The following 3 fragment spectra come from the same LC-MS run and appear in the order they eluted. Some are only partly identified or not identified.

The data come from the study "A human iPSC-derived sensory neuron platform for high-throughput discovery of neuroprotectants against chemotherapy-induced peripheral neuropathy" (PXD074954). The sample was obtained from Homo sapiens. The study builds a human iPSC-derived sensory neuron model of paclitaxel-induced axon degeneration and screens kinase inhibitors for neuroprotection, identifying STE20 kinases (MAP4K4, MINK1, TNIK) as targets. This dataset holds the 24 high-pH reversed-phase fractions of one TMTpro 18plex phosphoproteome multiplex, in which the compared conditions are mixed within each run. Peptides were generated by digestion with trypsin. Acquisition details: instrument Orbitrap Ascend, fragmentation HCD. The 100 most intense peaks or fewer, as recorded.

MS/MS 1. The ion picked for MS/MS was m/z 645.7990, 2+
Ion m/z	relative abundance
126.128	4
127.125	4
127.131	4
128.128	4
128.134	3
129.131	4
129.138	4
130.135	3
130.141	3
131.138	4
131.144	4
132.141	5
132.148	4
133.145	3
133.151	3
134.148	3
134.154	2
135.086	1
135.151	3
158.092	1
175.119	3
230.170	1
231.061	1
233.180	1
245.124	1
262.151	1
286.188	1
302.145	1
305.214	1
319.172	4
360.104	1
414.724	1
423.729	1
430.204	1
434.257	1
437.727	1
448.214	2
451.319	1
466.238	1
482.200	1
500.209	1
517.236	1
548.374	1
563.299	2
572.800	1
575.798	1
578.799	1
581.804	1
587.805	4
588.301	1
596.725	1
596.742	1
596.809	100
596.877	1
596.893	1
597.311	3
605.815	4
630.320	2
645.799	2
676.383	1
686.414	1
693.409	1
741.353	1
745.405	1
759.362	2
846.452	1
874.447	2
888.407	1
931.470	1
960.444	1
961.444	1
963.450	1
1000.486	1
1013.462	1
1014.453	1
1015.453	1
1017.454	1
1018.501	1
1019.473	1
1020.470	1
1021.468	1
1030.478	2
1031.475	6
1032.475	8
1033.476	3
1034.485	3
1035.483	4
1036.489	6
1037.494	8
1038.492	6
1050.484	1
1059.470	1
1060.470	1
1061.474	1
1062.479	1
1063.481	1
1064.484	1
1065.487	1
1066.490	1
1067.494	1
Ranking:
1. (+304.21)-EELS(+79.97)EGSR (probable)
Matched intensity: 71%; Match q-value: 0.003; Residues the ladder does not order: none
Fragment assignments:
y1 +R	175.12
y2 +S	262.15
y3 +G	319.17
y4 +E	448.21
b1 +(+304.21)-E	434.26
b2 +E	563.30
b3 +L	676.38
y1-NH3	158.09
y2-NH3	245.12
y3-NH3	302.15
y4-H2O	430.20
y5-H3PO4	517.24
y6-H3PO4	630.32
y7-H3PO4	759.36
b4-H3PO4	745.41
b5-H3PO4	874.45
b6-H3PO4	931.47
b7-H3PO4	1018.50
precursor-H3PO4²⁺	596.81
precursor²⁺	645.80
cleaved tag	305.21
tag reporter	126.13
tag reporter	127.13
tag reporter	127.13
tag reporter	128.13
tag reporter	128.13
tag reporter	129.13
tag reporter	129.14
tag reporter	130.14
tag reporter	130.14
tag reporter	131.14
tag reporter	131.14
tag reporter	132.14
tag reporter	132.15
tag reporter	133.15
tag reporter	133.15
tag reporter	134.15
tag reporter	134.15
tag reporter	135.15
precursor-H3PO4²⁺ 13C	597.31

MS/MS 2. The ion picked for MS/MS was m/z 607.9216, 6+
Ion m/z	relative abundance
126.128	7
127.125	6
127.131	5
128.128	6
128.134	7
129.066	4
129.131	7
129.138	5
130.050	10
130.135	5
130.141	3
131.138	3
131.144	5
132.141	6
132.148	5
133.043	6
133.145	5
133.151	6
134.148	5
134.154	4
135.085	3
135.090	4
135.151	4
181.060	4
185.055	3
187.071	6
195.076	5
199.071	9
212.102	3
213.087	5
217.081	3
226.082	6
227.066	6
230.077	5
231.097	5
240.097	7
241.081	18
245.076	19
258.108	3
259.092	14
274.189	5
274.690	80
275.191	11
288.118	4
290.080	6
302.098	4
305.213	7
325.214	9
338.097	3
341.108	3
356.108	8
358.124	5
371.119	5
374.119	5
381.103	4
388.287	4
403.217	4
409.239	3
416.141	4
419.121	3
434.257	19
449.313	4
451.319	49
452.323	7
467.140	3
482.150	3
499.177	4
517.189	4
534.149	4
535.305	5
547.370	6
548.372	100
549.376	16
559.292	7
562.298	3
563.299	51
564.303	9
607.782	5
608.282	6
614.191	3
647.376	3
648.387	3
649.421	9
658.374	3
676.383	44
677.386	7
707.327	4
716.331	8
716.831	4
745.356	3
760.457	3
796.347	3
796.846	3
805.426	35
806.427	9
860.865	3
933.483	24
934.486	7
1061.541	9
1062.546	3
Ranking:
1. (+304.21)-EELEQQT(+79.97)DGDC(+57.02)EEDEEEENDGETPK(+304.21) (probable)
Matched intensity: 82%; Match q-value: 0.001; Residues the ladder does not order: T7-E22
Fragment assignments:
y1 +K(+304.21)	451.32
y2 +P	548.37
y2²⁺	274.69
y3 +T	649.42
y3²⁺	325.21
b1 +(+304.21)-E	434.26
b2 +E	563.30
b3 +L	676.38
b4 +E	805.43
b5 +Q	933.48
b6 +Q	1061.54
y4-H2O	760.46
y5-H2O²⁺	409.24
b3-H2O	658.37
a2	535.31
a3	648.39
int. GE	187.07
int. ET-H2O	213.09
int. ED-CO	217.08
int. ED-H2O	227.07
int. ND	230.08
int. ET	231.10
int. EQ-H2O	240.10
int. EE-H2O	241.08
int. ED	245.08
int. EQ	258.11
int. EE	259.09
int. GET	288.12
int. C(+57.02)E	290.08
int. DGE	302.10
int. EED-H2O	356.11
int. EED	374.12
int. ENDG	416.14
int. C(+57.02)EE	419.12
int. DC(+57.02)EE	534.15
imm C(cam)	133.04
cleaved tag	305.21
tag reporter	126.13
tag reporter	127.13
tag reporter	127.13
tag reporter	128.13
tag reporter	128.13
tag reporter	129.13
tag reporter	129.14
tag reporter	130.14
tag reporter	130.14
tag reporter	131.14
tag reporter	131.14
tag reporter	132.14
tag reporter	132.15
tag reporter	133.15
tag reporter	133.15
tag reporter	134.15
tag reporter	134.15
tag reporter	135.15
y2²⁺ 13C	275.19
y1 13C	452.32
y2 13C	549.38
b2 13C	564.30
b3 13C	677.39
b4 13C	806.43
b5 13C	934.49
b6 13C	1062.55

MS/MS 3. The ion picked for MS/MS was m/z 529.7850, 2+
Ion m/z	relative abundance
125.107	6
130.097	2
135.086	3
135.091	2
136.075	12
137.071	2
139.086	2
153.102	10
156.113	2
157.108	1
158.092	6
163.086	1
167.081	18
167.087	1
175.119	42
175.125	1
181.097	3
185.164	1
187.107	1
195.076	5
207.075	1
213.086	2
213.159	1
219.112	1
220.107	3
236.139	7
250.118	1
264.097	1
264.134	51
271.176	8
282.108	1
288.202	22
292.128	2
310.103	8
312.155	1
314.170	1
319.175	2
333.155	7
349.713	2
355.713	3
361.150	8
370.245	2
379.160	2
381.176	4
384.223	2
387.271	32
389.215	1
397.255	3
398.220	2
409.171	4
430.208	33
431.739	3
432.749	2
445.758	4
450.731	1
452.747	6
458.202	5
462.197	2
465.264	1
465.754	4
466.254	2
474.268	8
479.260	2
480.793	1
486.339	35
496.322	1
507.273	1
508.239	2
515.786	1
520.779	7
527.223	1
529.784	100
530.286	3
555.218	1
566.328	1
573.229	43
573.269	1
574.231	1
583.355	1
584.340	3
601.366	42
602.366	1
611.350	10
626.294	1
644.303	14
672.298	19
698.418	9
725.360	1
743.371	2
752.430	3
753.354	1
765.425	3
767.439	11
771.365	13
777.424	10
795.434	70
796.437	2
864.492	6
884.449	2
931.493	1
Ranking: unassigned